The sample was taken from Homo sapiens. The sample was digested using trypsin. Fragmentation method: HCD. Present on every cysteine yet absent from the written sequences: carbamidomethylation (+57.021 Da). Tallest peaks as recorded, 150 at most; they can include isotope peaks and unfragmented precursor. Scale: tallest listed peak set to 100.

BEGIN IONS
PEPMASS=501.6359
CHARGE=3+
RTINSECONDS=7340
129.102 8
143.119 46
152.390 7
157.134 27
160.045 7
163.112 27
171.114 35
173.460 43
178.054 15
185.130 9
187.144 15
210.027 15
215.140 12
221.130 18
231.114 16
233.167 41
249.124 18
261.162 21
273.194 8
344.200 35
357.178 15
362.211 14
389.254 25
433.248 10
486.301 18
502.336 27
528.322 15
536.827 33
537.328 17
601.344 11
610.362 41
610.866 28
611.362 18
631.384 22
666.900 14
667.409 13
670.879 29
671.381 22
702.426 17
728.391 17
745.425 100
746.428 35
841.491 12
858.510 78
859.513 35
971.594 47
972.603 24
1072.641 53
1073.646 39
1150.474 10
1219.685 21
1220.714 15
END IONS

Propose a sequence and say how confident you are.
VAIFTLINEINKK (0.99)

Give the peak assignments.
745.43 is y6, 858.51 is y7, 1072.64 is y9, 971.59 is y8, 143.12 is a2, 233.17 is internal IF-CO, 610.36 is y10 2+, 1073.65 is y9 M+1, 171.11 is b2, 746.43 is y6 M+1, 859.51 is y7 M+1, 344.20 is internal IFT-H2O, 536.83 is y9 2+, 610.87 is y10 2+ M+1, 157.13 is internal AI-CO, 389.25 is y3, 972.60 is y8 M+1, 631.38 is y5, 261.16 is internal IF, 249.12 is internal FT, 486.30 is y8 2+, 221.13 is internal FT-CO, 611.36 is y10 2+ M+2, 702.43 is y12 2+, 728.39 is y6-NH3, 537.33 is y9 2+ M+1, 231.11 is internal FT-H2O, 187.14 is internal TL-CO, 357.18 is internal INE, 362.21 is internal IFT, 666.90 is y11 2+, 841.49 is y7-NH3, 215.14 is internal TL, 433.25 is internal AIFT, 185.13 is internal AI, 129.10 is y1-H2O

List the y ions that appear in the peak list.
y3, y5, y6, y7, y8, y9, y10, y11 and y12.